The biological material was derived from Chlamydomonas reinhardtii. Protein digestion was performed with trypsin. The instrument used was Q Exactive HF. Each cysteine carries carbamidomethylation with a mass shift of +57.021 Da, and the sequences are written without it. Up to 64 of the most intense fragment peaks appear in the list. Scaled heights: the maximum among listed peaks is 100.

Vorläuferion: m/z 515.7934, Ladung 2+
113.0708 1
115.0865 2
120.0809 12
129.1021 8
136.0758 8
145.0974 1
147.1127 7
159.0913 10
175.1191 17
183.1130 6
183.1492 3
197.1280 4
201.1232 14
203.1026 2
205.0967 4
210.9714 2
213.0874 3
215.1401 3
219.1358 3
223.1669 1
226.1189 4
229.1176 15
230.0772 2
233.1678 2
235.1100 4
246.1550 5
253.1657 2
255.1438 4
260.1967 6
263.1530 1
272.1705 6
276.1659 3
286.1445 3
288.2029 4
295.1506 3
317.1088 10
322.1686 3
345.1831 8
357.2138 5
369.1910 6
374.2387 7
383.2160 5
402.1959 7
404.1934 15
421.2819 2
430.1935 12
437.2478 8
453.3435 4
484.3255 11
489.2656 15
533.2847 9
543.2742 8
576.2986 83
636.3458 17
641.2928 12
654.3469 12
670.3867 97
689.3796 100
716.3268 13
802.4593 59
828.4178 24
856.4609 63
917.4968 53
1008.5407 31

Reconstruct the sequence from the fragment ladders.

Converting the precursor at m/z 515.7934 (2+) to neutral mass gives 1029.572 Da.

y series, read from the C-terminus, beginning at water plus a proton (19.018):
y1 147.1127: +128.0949 = K
y2 260.1967: +113.0840 = L/I
y3 374.2387: +114.0420 = N
y4 489.2656: +115.0269 = D
y5 576.2986: +87.0330 = S
y6 689.3796: +113.0810 = L/I
y7 802.4593: +113.0797 = L/I
y8 917.4968: +115.0375 = D
Step from the final y ion to the whole peptide (MH+): 113.08 = L/I

For the matched peptide, LDILSDNIK, the calculated mass is 1029.571 Da. The masses do not tell L from I, so that choice is not read from the ladders.

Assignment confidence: 99%
Peak assignments:
m/z 129.1021: y(1)-H2O+
m/z 147.1127: y(1)+
m/z 201.1232: a(2)+
m/z 229.1176: b(2)+
m/z 230.0772: internal-DN
m/z 260.1967: y(2)+
m/z 317.1088: internal-SDN
m/z 357.2138: y(3)-NH3+
m/z 374.2387: y(3)+
m/z 430.1935: internal-LSDN
m/z 489.2656: y(4)+
m/z 576.2986: y(5)+
m/z 689.3796: y(6)+
m/z 802.4593: y(7)+
m/z 917.4968: y(8)+